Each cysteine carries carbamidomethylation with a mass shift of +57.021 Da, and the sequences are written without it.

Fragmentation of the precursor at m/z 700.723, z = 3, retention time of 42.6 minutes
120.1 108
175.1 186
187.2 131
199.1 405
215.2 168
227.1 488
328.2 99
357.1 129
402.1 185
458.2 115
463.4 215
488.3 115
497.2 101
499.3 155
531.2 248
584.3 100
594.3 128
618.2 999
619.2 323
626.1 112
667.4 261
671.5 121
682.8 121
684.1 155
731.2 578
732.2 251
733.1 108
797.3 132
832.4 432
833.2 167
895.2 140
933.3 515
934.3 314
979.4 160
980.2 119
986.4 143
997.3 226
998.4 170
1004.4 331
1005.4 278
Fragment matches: 175.1: y1 +R, 402.1: y3 +NL, 531.2: y4 +E, 618.2: y5 +S, 731.2: y6 +L, 832.4: y7 +T, 933.3: y8 +T, 1004.4: y9 +A, 227.1: b2 +IL, 328.2: b3 +T, 797.3: b7, 997.3: b9 +EA, 499.3: b9^2+, 584.3: b11^2+ +VA, 986.4: y9-18, 199.1: a2, 619.2: y5 iso1, 732.2: y6 iso1, 833.2: y7 iso1, 934.3: y8 iso1, 998.4: b9 iso1
First choice: ILTLDQIEAVATTLSENLR
Chance of being right: 99%
Share of listed intensity explained: 70%; Cleavages seen: 12 of 18; Order not shown by the fragments: L4-I7, E8-A9, N17-L18

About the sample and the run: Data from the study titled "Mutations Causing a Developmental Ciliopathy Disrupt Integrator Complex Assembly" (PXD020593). Species listed for the study: Drosophila melanogaster and Homo sapiens. Sample conditions: strain: S2. enzyme=trypsin. Instrument | Orbitrap Fusion. Fragment tolerance: 0.5 m/z.